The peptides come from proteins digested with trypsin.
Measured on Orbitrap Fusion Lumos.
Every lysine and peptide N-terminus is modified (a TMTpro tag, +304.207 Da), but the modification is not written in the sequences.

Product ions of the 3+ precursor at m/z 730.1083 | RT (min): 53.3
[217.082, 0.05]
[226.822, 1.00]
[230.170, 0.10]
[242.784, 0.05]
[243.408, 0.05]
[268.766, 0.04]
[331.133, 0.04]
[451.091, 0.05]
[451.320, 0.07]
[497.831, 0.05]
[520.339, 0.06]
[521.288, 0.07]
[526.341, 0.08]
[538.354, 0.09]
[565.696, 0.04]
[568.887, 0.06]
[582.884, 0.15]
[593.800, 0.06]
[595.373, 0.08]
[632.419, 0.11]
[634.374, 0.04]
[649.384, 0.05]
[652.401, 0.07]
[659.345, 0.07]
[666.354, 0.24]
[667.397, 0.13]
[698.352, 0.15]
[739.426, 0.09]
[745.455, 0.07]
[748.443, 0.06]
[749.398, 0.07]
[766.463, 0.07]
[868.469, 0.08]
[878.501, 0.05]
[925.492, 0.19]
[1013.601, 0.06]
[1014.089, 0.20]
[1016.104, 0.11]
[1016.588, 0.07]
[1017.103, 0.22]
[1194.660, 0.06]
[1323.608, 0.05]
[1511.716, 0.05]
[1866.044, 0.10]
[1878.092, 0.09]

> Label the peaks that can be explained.
y7 at 925.492; b6++ at 582.884; b7++ at 632.419; y5 at 739.426; b5++ at 526.341; y6 at 868.469; y3 at 595.373; y1 at 451.320; y4 at 652.401; y10 at 1194.660; b4++ at 497.831

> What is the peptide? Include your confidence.
GKTVGLVGESGSGK (near certain)
Probable second peptide in the scan: SELDNGTVTAEVESK (3+), giving b2 at 521.288; y2 at 538.354; b3 at 634.374; y3 at 667.397; b4 at 749.398; y4 at 766.463